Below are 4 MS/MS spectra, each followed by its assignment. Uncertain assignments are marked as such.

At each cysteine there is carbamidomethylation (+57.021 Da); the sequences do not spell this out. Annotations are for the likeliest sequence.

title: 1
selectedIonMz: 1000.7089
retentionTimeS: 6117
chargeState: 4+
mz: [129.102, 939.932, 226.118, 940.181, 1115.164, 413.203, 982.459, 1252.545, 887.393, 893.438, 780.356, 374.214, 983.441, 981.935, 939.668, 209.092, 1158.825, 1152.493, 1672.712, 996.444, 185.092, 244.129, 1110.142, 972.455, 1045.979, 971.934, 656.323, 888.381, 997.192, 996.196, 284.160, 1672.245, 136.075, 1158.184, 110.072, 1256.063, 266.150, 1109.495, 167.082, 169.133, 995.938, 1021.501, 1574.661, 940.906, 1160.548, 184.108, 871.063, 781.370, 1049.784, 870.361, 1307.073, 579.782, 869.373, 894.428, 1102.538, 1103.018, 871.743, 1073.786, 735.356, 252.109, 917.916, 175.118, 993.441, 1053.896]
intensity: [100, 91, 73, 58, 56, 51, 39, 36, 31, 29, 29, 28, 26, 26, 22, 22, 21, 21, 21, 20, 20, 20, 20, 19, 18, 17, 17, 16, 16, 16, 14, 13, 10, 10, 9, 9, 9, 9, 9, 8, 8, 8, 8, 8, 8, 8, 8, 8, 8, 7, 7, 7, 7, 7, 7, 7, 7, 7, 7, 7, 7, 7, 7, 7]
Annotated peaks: y1 +R = 175.118 | y3 +QA = 374.214 | y7 = 780.356 | y8 +L = 893.438 | y9 +Q = 1021.501 | y10++ +H = 579.782 | y18++ = 981.935 | y19++ +K = 1045.979 | y20++ +L = 1102.538 | y20+++ = 735.356 | y23+++ +YED = 871.063 | y27+++ = 1049.784 | y29++ +PV = 1672.245 | y29+++ = 1115.164 | y30+++ +E = 1158.184 | y33+++ +PSV = 1252.545 | y33++++ = 939.668 | b2 +DK = 244.129 | b6 = 656.323 | b26+++ = 993.441 | b2-H2O = 226.118 | precursor-H2O++++ = 995.938 | precursor-NH3++++ = 996.196 | internal PSV-H2O = 266.150 | internal PSV = 284.160 | internal PSVE = 413.203 | Imm-H = 110.072 | Imm-Y = 136.075 | precursor-NH3++++ M+1 = 996.444
ID: DKPSVEPVEEYDYEDLKESSNSVSNHQLSGFDQAR picked at isotope +1 (0.50); DKPSVEPVEEYDYEDLKESSNSVSN(+0.98)HQLSGFDQAR (0.20); DKPSVEPVEEYDYEDLKESSN(+0.98)SVSNHQLSGFDQAR (0.15)

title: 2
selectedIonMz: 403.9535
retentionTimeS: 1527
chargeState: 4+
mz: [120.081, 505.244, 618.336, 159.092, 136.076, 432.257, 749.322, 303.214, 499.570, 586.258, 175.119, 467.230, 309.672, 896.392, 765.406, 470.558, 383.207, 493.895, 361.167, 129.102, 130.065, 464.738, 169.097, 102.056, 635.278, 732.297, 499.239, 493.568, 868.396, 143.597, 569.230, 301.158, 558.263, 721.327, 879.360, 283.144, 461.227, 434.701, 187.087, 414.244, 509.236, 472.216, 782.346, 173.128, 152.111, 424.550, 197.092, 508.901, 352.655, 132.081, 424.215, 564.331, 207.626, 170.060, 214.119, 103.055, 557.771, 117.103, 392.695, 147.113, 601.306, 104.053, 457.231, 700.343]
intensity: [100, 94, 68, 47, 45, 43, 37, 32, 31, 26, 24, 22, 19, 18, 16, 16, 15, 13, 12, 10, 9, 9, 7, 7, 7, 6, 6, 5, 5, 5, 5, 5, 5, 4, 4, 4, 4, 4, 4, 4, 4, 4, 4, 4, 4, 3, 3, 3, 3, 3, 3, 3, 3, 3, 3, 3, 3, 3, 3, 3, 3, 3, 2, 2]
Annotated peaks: y1 +R = 175.119 | y2 +K = 303.214 | y2++ = 152.111 | y3 +E = 432.257 | y4 +W = 618.336 | y4++ = 309.672 | y5 +F = 765.406 | y5++ = 383.207 | y6++ +Y = 464.738 | y8++ +GE = 557.771 | y9+++ +R = 424.215 | y10++ +E = 700.343 | y10+++ = 467.230 | y11+++ +N = 505.244 | b2 +VN = 214.119 | y2-NH3++ = 143.597 | y3-H2O = 414.244 | y3-H2O++ = 207.626 | y4-NH3 = 601.306 | y4-NH3++ = 301.158 | b2-NH3 = 197.092 | internal ERGE = 472.216 | Imm-E = 102.056 | Imm-F = 120.081 | Imm-Y = 136.076 | Imm-W = 159.092 | y9+++ M+1 = 424.550
ID: VNERGEYFWEKR (0.99)
Error: +3.4 ppm
Matched intensity: 67%

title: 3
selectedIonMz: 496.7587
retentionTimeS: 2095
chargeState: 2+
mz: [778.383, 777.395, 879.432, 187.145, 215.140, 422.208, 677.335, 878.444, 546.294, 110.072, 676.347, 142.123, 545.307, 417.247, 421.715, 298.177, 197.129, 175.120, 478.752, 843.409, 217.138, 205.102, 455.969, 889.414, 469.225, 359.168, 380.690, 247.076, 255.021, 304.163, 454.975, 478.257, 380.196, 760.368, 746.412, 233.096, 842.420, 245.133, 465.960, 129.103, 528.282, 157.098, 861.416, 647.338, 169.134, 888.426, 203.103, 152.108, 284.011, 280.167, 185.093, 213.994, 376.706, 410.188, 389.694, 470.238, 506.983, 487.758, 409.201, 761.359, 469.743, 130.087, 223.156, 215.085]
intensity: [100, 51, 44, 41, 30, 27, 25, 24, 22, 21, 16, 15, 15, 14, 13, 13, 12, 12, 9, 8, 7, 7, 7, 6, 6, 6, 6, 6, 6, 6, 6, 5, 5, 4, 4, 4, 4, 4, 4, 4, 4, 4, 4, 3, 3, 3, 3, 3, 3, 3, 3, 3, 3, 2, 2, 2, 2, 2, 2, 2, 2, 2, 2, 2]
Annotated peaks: y1 +R = 175.120 | y2 +E = 304.163 | y3 +L = 417.247 | y4 +Q(+0.98) = 546.294 | y5 +M = 677.335 | y6 +T = 778.383 | y6++ = 389.694 | y7 +T = 879.432 | b2 +IT = 215.140 | y4-H2O = 528.282 | y6-H2O = 760.368 | y6-NH3 = 761.359 | y6-H2O++ = 380.690 | y7-H2O = 861.416 | b2-H2O = 197.129 | b3-H2O = 298.177 | a2 = 187.145 | precursor-H2O++ = 487.758 | internal TT-H2O = 185.093 | internal TT = 203.103 | internal TM-CO = 205.102 | internal TM-H2O = 215.085 | internal TM = 233.096
ID: ITTMQ(+0.98)LER (0.99)
Error: +2.0 ppm
Matched intensity: 53%

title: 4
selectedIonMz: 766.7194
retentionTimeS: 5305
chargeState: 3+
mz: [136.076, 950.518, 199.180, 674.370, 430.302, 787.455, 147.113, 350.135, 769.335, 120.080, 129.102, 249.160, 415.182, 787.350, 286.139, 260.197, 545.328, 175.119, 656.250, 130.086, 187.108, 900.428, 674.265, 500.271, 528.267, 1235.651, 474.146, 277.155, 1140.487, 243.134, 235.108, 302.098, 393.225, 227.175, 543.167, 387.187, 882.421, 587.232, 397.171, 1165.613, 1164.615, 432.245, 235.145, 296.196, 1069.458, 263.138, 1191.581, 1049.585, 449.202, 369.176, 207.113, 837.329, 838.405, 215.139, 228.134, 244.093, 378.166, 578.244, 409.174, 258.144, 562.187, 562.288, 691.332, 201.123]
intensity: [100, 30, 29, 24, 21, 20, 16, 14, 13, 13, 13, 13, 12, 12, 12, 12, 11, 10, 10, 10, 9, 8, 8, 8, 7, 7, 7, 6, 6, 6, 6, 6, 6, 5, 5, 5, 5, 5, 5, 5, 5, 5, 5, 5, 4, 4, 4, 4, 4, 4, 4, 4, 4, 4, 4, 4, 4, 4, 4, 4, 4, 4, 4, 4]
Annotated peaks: y1 +K = 147.113 | y2 +I = 260.197 | y4 +GL = 430.302 | y5 +D = 545.328 | y6 +E = 674.370 | y7 +L = 787.455 | y8 +Y = 950.518 | y9 +V = 1049.585 | y10 +D = 1164.615 | y11 +A = 1235.651 | y18+++ = 691.332 | b2 +II = 227.175 | b7 = 787.350 | b8 +L = 900.428 | y1-H2O = 129.102 | y1-NH3 = 130.086 | b7-H2O = 769.335 | b8-H2O = 882.421 | a2 = 199.180 | internal SL = 201.123 | internal YA-CO = 207.113 | internal LE-CO = 215.139 | internal YA = 235.108 | internal VY-CO = 235.145 | internal LE = 243.134 | internal DQ = 244.093 | internal LY-CO = 249.160 | internal VY = 263.138 | internal LY = 277.155 | internal ADV = 286.139 | internal EDG = 302.098 | internal YAD = 350.135 | internal DVY = 378.166 | internal LEDG = 415.182 | internal YADV = 449.202 | internal N(+0.98)DDQ = 474.146 | Imm-Y = 136.076 | y10 M+1 = 1165.613
ID: IIN(+0.98)DDQSLYADVYLEDGLIK (0.65); IINDDQ(+0.98)SLYADVYLEDGLIK (0.30)
The peaks do not settle the modification site.

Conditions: Material from Homo sapiens was analysed. Proteins were proteolysed with trypsin. Precursor fragmentation: HCD.